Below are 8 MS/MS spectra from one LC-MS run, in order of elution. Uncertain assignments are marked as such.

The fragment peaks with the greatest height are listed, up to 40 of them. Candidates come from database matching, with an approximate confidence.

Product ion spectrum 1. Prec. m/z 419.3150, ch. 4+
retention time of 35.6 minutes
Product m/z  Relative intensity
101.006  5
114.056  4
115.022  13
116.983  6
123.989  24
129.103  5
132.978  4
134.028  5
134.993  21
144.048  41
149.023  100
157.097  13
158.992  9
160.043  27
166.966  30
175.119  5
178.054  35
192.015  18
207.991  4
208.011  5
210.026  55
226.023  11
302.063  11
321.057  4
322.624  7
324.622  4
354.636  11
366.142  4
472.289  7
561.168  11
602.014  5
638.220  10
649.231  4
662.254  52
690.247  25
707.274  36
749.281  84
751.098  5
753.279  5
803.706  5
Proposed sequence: none found

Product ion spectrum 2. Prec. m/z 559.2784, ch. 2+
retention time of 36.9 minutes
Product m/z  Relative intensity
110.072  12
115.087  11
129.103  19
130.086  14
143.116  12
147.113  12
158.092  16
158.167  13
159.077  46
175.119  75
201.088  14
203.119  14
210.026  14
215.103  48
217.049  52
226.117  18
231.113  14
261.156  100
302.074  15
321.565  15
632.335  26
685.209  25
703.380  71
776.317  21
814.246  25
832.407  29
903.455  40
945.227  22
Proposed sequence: VDAEASAEAVR
Match confidence: fairly high
Alternative assignments: none close
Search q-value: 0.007
Assigned peaks:
y1	175.119
y7	703.380
b2	215.103
y9	903.455
y8	832.407
y6	632.335
y1-NH3	158.092

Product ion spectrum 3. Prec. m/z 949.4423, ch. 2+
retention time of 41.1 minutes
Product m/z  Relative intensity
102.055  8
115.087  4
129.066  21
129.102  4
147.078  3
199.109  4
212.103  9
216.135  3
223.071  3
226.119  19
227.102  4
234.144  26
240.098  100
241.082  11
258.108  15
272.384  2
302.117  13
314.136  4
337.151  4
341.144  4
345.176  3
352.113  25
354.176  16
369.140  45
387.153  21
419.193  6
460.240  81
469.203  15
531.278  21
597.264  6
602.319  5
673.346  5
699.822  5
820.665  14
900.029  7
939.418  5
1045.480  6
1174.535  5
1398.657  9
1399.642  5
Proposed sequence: EQELPQQDQEAAAPESK
Match confidence: high
Alternative assignments: none close
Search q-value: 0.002
Assigned peaks:
b2-H2O	240.098
y4	460.240
b3-H2O	369.140
y2	234.144
y5	531.278
b3	387.153
int(PQ)	226.119
int(PQQ)	354.176
b2	258.108
int(PQQD)	469.203
b2-NH3	241.082
y13	1398.657
a1	102.055
y10	1045.480
int(PQQDQ)	597.264
y13^2+	699.822
y6	602.319
y7	673.346
int(PES)	314.136
y1-H2O	129.102
int(PE)	227.102
int(PE-CO)	199.109
y3-H2O	345.176
y2-H2O	216.135

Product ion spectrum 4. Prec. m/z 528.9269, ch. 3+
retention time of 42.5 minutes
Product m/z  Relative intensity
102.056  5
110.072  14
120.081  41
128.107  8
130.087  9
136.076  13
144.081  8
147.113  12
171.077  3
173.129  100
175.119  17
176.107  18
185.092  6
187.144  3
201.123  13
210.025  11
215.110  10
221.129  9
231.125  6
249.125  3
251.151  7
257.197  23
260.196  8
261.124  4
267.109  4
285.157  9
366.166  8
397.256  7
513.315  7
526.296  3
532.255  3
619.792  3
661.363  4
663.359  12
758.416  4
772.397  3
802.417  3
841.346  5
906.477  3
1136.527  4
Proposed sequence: SLFTDDDKHEHLK
Match confidence: high
Alternative assignments: none close
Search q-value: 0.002; From protein: Rho GDP-dissociation inhibitor 3 (IscW_ISCW020878, B7Q1I8)
Assigned peaks:
a2	173.129
Imm-F	120.081
Imm-H	110.072
b2	201.123
y1	147.113
y5	663.359
y1-NH3	130.087
int(FT-CO)	221.129
y2	260.196
int(HL)	251.151
y3	397.256
Imm-E	102.056
y9	1136.527
int(HE)	267.109
y4	526.296
int(FT)	249.125
y7	906.477

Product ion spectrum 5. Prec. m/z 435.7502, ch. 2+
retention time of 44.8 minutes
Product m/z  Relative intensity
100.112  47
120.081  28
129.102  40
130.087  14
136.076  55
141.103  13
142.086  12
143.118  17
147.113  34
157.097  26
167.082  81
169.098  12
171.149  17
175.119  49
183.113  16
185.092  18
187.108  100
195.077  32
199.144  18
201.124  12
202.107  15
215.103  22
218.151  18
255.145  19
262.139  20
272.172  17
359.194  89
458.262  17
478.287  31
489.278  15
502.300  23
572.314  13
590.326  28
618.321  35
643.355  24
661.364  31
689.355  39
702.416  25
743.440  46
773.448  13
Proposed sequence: DVVVVPDK
Match confidence: fairly high
Alternative assignments: none close
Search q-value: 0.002
Assigned peaks:
a2	187.108
y3	359.194
y1-H2O	129.102
y1	147.113
b2	215.103
y2	262.139
y4	458.262
y1-NH3	130.087

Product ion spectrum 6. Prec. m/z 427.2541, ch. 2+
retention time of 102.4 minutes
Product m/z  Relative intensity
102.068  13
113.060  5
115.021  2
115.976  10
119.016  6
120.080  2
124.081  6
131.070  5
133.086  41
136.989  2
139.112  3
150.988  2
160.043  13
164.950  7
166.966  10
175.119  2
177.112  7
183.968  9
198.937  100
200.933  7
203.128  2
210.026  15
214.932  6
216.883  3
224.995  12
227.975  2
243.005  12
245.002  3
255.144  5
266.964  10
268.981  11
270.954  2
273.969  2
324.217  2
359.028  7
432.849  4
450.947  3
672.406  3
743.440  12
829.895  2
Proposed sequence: unidentified

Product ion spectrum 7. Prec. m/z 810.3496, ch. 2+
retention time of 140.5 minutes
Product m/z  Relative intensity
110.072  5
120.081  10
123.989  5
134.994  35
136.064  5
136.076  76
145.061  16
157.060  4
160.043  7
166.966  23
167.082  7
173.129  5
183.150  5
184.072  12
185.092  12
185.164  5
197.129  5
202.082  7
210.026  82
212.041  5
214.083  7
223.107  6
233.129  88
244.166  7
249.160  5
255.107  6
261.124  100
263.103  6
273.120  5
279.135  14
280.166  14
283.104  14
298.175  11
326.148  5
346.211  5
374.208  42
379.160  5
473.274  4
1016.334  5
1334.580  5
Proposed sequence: unknown

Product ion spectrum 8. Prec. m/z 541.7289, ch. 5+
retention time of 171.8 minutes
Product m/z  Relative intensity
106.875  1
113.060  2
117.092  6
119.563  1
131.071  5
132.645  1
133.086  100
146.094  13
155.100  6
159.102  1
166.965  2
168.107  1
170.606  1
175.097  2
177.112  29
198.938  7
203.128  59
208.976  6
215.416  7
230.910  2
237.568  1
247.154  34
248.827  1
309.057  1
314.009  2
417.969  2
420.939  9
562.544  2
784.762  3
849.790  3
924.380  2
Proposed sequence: unassigned

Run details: The sample was sourced from Ixodes scapularis. Recorded for this sample: material: salivary gland extracellular vesicles; time: partially fed adult female, 24 hours ex vivo culture; medium: L15C300 vesicle-free medium; extract: sucrose gradient vesicle fraction. The digesting enzyme was trypsin. Note that the instrument was Q Exactive HF.